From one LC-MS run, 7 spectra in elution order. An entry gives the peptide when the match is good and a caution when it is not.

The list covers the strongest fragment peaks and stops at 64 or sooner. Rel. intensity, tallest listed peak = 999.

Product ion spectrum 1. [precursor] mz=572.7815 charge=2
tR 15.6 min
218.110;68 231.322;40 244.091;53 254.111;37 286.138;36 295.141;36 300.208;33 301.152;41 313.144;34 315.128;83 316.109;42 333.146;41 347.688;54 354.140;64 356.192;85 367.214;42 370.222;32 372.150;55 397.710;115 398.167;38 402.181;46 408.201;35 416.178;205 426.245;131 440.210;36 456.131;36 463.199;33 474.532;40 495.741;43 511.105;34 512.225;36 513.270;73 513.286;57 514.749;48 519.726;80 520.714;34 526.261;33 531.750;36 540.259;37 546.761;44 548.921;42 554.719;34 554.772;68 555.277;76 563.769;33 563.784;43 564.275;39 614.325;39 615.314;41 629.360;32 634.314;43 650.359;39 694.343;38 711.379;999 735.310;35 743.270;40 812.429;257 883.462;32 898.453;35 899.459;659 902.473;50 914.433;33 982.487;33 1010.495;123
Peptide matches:
1. (+57.02)-STSTPTSPGPR [65%]
2. none of these [35%]
Identified fragments:
218.110;68[a2] 231.322;40[unknown] 244.091;53[unknown] 254.111;37[unknown] 286.138;36[int(STP)] 295.141;36[unknown] 300.208;33[unknown] 301.152;41[unknown] 313.144;34[unknown] 315.128;83[b3-H2O] 316.109;42[unknown] 333.146;41[b3] 347.688;54[unknown] 354.140;64[unknown] 356.192;85[y7 2+] 367.214;42[unknown] 370.222;32[unknown] 372.150;55[unknown] 397.710;115[y8-H2O 2+] 398.167;38[unknown] 402.181;46[unknown] 408.201;35[unknown] 416.178;205[b4-H2O] 426.245;131[y4] 440.210;36[unknown] 456.131;36[unknown] 463.199;33[unknown] 474.532;40[unknown] 495.741;43[unknown] 511.105;34[unknown] 512.225;36[unknown] 513.270;73[unknown] 513.286;57[y5] 514.749;48[unknown] 519.726;80[unknown] 520.714;34[unknown] 526.261;33[unknown] 531.750;36[unknown] 540.259;37[unknown] 546.761;44[unknown] 548.921;42[unknown] 554.719;34[unknown] 554.772;68[unknown] 555.277;76[unknown] 563.769;33[unknown] 563.784;43[prec-H2O 2+] 564.275;39[prec-NH3 2+] 614.325;39[y6] 615.314;41[unknown] 629.360;32[unknown] 634.314;43[unknown] 650.359;39[unknown] 694.343;38[y7-NH3] 711.379;999[y7] 735.310;35[unknown] 743.270;40[unknown] 812.429;257[y8] 883.462;32[unknown] 898.453;35[unknown] 899.459;659[y9] 902.473;50[unknown] 914.433;33[unknown] 982.487;33[y10-H2O] 1010.495;123[unknown]

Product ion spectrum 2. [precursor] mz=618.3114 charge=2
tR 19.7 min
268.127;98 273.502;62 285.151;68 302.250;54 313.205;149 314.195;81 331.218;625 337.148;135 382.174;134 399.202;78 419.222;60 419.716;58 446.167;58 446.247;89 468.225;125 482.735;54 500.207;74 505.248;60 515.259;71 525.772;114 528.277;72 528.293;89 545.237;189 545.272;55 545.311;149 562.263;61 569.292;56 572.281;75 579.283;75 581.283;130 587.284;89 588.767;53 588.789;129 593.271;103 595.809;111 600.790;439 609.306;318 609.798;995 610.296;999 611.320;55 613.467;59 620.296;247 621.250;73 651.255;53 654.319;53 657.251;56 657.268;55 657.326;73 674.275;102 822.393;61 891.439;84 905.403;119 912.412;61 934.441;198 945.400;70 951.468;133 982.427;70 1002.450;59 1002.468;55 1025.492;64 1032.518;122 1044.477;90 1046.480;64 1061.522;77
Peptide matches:
1. (+57.02)-QVNYEVDRR [85%]
2. none of these [15%]
Mods: carbamidomethylation on the N-terminus | Precursor error: +2.3 ppm | Backbone bonds with an ion: 8 of 8
Identified fragments:
268.127;98[b2-NH3] 273.502;62[unknown] 285.151;68[b2] 302.250;54[unknown] 313.205;149[unknown] 314.195;81[y2-NH3] 331.218;625[y2] 337.148;135[unknown] 382.174;134[b3-NH3] 399.202;78[b3] 419.222;60[y6 2+] 419.716;58[unknown] 446.167;58[unknown] 446.247;89[y3] 468.225;125[unknown] 482.735;54[unknown] 500.207;74[unknown] 505.248;60[unknown] 515.259;71[unknown] 525.772;114[y8 2+] 528.277;72[unknown] 528.293;89[y4-NH3] 545.237;189[b4-NH3] 545.272;55[unknown] 545.311;149[y4] 562.263;61[b4] 569.292;56[unknown] 572.281;75[unknown] 579.283;75[unknown] 581.283;130[unknown] 587.284;89[unknown] 588.767;53[unknown] 588.789;129[unknown] 593.271;103[unknown] 595.809;111[unknown] 600.790;439[unknown] 609.306;318[prec-H2O 2+] 609.798;995[prec-NH3 2+] 610.296;999[prec-NH3 2+ isotope] 611.320;55[unknown] 613.467;59[unknown] 620.296;247[unknown] 621.250;73[unknown] 651.255;53[unknown] 654.319;53[unknown] 657.251;56[unknown] 657.268;55[unknown] 657.326;73[y5-NH3] 674.275;102[b5-NH3] 822.393;61[unknown] 891.439;84[unknown] 905.403;119[b7] 912.412;61[unknown] 934.441;198[y7-NH3] 945.400;70[unknown] 951.468;133[y7] 982.427;70[unknown] 1002.450;59[unknown] 1002.468;55[unknown] 1025.492;64[unknown] 1032.518;122[y8-H2O] 1044.477;90[b8-NH3] 1046.480;64[unknown] 1061.522;77[b8]

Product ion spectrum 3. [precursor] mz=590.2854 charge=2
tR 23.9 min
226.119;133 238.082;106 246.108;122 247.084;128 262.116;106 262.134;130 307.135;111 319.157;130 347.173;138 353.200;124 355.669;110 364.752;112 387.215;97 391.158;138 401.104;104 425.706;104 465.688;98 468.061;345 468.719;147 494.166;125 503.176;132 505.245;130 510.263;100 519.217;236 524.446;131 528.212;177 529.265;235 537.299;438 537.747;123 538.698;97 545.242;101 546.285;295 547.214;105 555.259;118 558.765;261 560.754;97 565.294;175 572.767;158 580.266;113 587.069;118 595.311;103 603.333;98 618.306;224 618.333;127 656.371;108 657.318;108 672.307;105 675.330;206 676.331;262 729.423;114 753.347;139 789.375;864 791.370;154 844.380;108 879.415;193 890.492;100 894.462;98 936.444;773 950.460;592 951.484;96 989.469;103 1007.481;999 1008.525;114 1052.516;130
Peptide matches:
1. ATAFNEQVD(+57.02)K [70%]
2. none of these [30%]
Identified fragments:
226.119;133[b3-H2O] 238.082;106[unknown] 246.108;122[unknown] 247.084;128[unknown] 262.116;106[unknown] 262.134;130[unknown] 307.135;111[unknown] 319.157;130[y2] 347.173;138[unknown] 353.200;124[unknown] 355.669;110[unknown] 364.752;112[unknown] 387.215;97[unknown] 391.158;138[unknown] 401.104;104[unknown] 425.706;104[unknown] 465.688;98[unknown] 468.061;345[unknown] 468.719;147[y7 2+] 494.166;125[unknown] 503.176;132[unknown] 505.245;130[b5] 510.263;100[unknown] 519.217;236[int(FNEQ)] 524.446;131[unknown] 528.212;177[unknown] 529.265;235[y4-NH3] 537.299;438[unknown] 537.747;123[unknown] 538.698;97[unknown] 545.242;101[unknown] 546.285;295[y4] 547.214;105[unknown] 555.259;118[unknown] 558.765;261[unknown] 560.754;97[unknown] 565.294;175[unknown] 572.767;158[unknown] 580.266;113[unknown] 587.069;118[unknown] 595.311;103[unknown] 603.333;98[unknown] 618.306;224[unknown] 618.333;127[unknown] 656.371;108[unknown] 657.318;108[y5-H2O] 672.307;105[unknown] 675.330;206[y5] 676.331;262[unknown] 729.423;114[unknown] 753.347;139[unknown] 789.375;864[y6] 791.370;154[unknown] 844.380;108[b8-NH3] 879.415;193[unknown] 890.492;100[unknown] 894.462;98[unknown] 936.444;773[y7] 950.460;592[unknown] 951.484;96[unknown] 989.469;103[y8-H2O] 1007.481;999[y8] 1008.525;114[unknown] 1052.516;130[unknown]

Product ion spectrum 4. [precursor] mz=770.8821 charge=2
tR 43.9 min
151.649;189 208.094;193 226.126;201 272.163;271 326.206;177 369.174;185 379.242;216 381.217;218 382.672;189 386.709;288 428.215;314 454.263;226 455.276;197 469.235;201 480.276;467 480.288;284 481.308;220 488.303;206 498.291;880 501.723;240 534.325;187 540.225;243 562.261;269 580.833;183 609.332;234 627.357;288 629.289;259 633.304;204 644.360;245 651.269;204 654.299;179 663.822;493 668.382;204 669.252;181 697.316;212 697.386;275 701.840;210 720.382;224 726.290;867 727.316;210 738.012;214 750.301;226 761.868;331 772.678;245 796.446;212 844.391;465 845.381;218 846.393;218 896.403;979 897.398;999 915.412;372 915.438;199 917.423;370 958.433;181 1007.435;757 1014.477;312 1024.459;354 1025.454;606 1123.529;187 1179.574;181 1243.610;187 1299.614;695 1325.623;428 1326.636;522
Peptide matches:
1. LQGEVVAFD(+57.02)YQSK [70%]
2. none of these [30%]
Identified fragments:
151.649;189[unknown] 208.094;193[unknown] 226.126;201[unknown] 272.163;271[unknown] 326.206;177[unknown] 369.174;185[unknown] 379.242;216[unknown] 381.217;218[unknown] 382.672;189[unknown] 386.709;288[unknown] 428.215;314[b4] 454.263;226[unknown] 455.276;197[unknown] 469.235;201[unknown] 480.276;467[unknown] 480.288;284[unknown] 481.308;220[unknown] 488.303;206[unknown] 498.291;880[unknown] 501.723;240[unknown] 534.325;187[unknown] 540.225;243[unknown] 562.261;269[unknown] 580.833;183[unknown] 609.332;234[b6-NH3] 627.357;288[unknown] 629.289;259[unknown] 633.304;204[unknown] 644.360;245[unknown] 651.269;204[unknown] 654.299;179[unknown] 663.822;493[unknown] 668.382;204[unknown] 669.252;181[unknown] 697.316;212[y5] 697.386;275[b7] 701.840;210[unknown] 720.382;224[unknown] 726.290;867[unknown] 727.316;210[unknown] 738.012;214[unknown] 750.301;226[unknown] 761.868;331[prec-H2O 2+] 772.678;245[unknown] 796.446;212[unknown] 844.391;465[y6] 845.381;218[unknown] 846.393;218[unknown] 896.403;979[unknown] 897.398;999[y7-H2O] 915.412;372[y7] 915.438;199[unknown] 917.423;370[unknown] 958.433;181[unknown] 1007.435;757[unknown] 1014.477;312[y8] 1024.459;354[unknown] 1025.454;606[unknown] 1123.529;187[unknown] 1179.574;181[b10] 1243.610;187[unknown] 1299.614;695[y11] 1325.623;428[unknown] 1326.636;522[unknown]

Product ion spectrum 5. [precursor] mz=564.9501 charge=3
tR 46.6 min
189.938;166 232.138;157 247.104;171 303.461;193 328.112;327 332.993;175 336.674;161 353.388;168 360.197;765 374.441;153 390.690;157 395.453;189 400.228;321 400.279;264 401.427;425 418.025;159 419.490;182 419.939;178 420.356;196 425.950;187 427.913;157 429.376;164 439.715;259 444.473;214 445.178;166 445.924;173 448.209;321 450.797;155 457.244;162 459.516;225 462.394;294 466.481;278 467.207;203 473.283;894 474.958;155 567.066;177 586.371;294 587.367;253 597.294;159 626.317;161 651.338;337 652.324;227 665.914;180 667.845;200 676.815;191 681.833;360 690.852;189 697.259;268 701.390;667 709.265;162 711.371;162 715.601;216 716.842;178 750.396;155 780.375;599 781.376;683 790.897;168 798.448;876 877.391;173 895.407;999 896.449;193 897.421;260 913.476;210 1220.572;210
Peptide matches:
1. (+57.02)-GPRPWEDPDLLQGR [60%]
2. none of these [40%]
Identified fragments:
189.938;166[unknown] 232.138;157[y2] 247.104;171[unknown] 303.461;193[unknown] 328.112;327[int(DPD)] 332.993;175[unknown] 336.674;161[unknown] 353.388;168[unknown] 360.197;765[y3] 374.441;153[unknown] 390.690;157[b6 2+] 395.453;189[unknown] 400.228;321[unknown] 400.279;264[unknown] 401.427;425[unknown] 418.025;159[unknown] 419.490;182[unknown] 419.939;178[unknown] 420.356;196[unknown] 425.950;187[unknown] 427.913;157[unknown] 429.376;164[unknown] 439.715;259[unknown] 444.473;214[unknown] 445.178;166[unknown] 445.924;173[unknown] 448.209;321[b7 2+] 450.797;155[unknown] 457.244;162[y8 2+] 459.516;225[unknown] 462.394;294[unknown] 466.481;278[unknown] 467.207;203[unknown] 473.283;894[y4] 474.958;155[unknown] 567.066;177[unknown] 586.371;294[y5] 587.367;253[unknown] 597.294;159[unknown] 626.317;161[unknown] 651.338;337[b5] 652.324;227[unknown] 665.914;180[unknown] 667.845;200[unknown] 676.815;191[unknown] 681.833;360[unknown] 690.852;189[unknown] 697.259;268[unknown] 701.390;667[y6] 709.265;162[unknown] 711.371;162[unknown] 715.601;216[unknown] 716.842;178[unknown] 750.396;155[unknown] 780.375;599[b6] 781.376;683[y13-NH3 2+] 790.897;168[unknown] 798.448;876[y7] 877.391;173[b7-H2O] 895.407;999[b7] 896.449;193[y8-NH3] 897.421;260[unknown] 913.476;210[y8] 1220.572;210[b10]

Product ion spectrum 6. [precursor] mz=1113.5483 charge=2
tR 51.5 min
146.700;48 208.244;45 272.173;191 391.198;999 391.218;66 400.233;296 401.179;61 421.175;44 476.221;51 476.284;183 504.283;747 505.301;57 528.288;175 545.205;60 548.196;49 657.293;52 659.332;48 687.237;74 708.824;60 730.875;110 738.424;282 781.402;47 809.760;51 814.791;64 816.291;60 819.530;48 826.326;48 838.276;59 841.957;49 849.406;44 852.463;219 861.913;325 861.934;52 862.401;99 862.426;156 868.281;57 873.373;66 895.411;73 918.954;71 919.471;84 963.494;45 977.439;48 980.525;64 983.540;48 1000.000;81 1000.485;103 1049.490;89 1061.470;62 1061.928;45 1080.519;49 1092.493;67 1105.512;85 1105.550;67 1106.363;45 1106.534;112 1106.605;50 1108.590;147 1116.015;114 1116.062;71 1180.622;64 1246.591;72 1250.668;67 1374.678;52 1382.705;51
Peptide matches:
1. (+57.02)-VAYIPDEMAAQQNPLQQPR [75%]
2. none of these [25%]
Identified fragments:
146.700;48[unknown] 208.244;45[unknown] 272.173;191[y2] 391.198;999[b3] 391.218;66[unknown] 400.233;296[y3] 401.179;61[unknown] 421.175;44[unknown] 476.221;51[unknown] 476.284;183[unknown] 504.283;747[b4] 505.301;57[unknown] 528.288;175[y4] 545.205;60[unknown] 548.196;49[unknown] 657.293;52[unknown] 659.332;48[unknown] 687.237;74[unknown] 708.824;60[unknown] 730.875;110[unknown] 738.424;282[y6] 781.402;47[unknown] 809.760;51[unknown] 814.791;64[unknown] 816.291;60[unknown] 819.530;48[unknown] 826.326;48[unknown] 838.276;59[unknown] 841.957;49[unknown] 849.406;44[unknown] 852.463;219[y7] 861.913;325[y15 2+] 861.934;52[unknown] 862.401;99[unknown] 862.426;156[unknown] 868.281;57[unknown] 873.373;66[unknown] 895.411;73[unknown] 918.954;71[unknown] 919.471;84[unknown] 963.494;45[y8-NH3] 977.439;48[unknown] 980.525;64[y8] 983.540;48[unknown] 1000.000;81[y17 2+] 1000.485;103[unknown] 1049.490;89[unknown] 1061.470;62[unknown] 1061.928;45[unknown] 1080.519;49[unknown] 1092.493;67[unknown] 1105.512;85[unknown] 1105.550;67[unknown] 1106.363;45[unknown] 1106.534;112[unknown] 1106.605;50[unknown] 1108.590;147[y9] 1116.015;114[unknown] 1116.062;71[unknown] 1180.622;64[unknown] 1246.591;72[b11] 1250.668;67[y11] 1374.678;52[unknown] 1382.705;51[unknown]

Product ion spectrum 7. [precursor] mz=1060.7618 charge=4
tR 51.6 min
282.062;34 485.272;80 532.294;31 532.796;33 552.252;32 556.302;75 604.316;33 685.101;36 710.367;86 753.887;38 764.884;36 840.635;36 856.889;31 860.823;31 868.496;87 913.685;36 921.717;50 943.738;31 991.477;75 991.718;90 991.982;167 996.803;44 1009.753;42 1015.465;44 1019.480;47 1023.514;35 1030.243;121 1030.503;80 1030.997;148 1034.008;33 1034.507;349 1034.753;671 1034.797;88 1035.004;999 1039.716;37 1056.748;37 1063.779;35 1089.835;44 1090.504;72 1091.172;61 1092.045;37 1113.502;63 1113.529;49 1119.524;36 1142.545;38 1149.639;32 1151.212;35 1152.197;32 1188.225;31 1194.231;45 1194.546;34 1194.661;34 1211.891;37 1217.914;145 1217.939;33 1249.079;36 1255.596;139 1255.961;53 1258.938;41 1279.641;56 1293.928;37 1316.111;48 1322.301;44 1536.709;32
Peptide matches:
1. TAQALAQLAAQHSQSGSTTTSSWDMGSTTQSPSLVQYD(+57.02)LK [15%]
2. TAQALAQLAAQHSQSGSTTTSSWDM(+57.02)GSTTQSPSLVQYDLK [10%]
3. TAQALAQLAAQHSQSGSTTTSSWD(+57.02)MGSTTQSPSLVQYDLK [10%]
4. none of these [65%]
Too few site-determining ions to place the modification firmly.
Identified fragments under the best match:
282.062;34[unknown] 485.272;80[b5] 532.294;31[unknown] 532.796;33[unknown] 552.252;32[unknown] 556.302;75[b6] 604.316;33[unknown] 685.101;36[unknown] 710.367;86[b14 2+] 753.887;38[b15 2+] 764.884;36[unknown] 840.635;36[unknown] 856.889;31[unknown] 860.823;31[unknown] 868.496;87[b9] 913.685;36[unknown] 921.717;50[unknown] 943.738;31[unknown] 991.477;75[unknown] 991.718;90[unknown] 991.982;167[unknown] 996.803;44[unknown] 1009.753;42[unknown] 1015.465;44[unknown] 1019.480;47[unknown] 1023.514;35[unknown] 1030.243;121[unknown] 1030.503;80[unknown] 1030.997;148[unknown] 1034.008;33[unknown] 1034.507;349[unknown] 1034.753;671[unknown] 1034.797;88[unknown] 1035.004;999[unknown] 1039.716;37[unknown] 1056.748;37[unknown] 1063.779;35[unknown] 1089.835;44[unknown] 1090.504;72[unknown] 1091.172;61[unknown] 1092.045;37[unknown] 1113.502;63[unknown] 1113.529;49[unknown] 1119.524;36[unknown] 1142.545;38[unknown] 1149.639;32[unknown] 1151.212;35[unknown] 1152.197;32[unknown] 1188.225;31[unknown] 1194.231;45[unknown] 1194.546;34[y21 2+] 1194.661;34[unknown] 1211.891;37[unknown] 1217.914;145[unknown] 1217.939;33[unknown] 1249.079;36[unknown] 1255.596;139[unknown] 1255.961;53[unknown] 1258.938;41[unknown] 1279.641;56[unknown] 1293.928;37[unknown] 1316.111;48[unknown] 1322.301;44[unknown] 1536.709;32[unknown]

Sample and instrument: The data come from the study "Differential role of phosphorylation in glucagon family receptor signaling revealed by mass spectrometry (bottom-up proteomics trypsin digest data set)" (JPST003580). The analysed material came from Homo sapiens. Recorded for this sample: strain: FreeStyle 293-F; material: cells; treatment: biotinylated GCGR antagonist; dose: 1 µM; time: 10 min. Proteolysis: trypsin.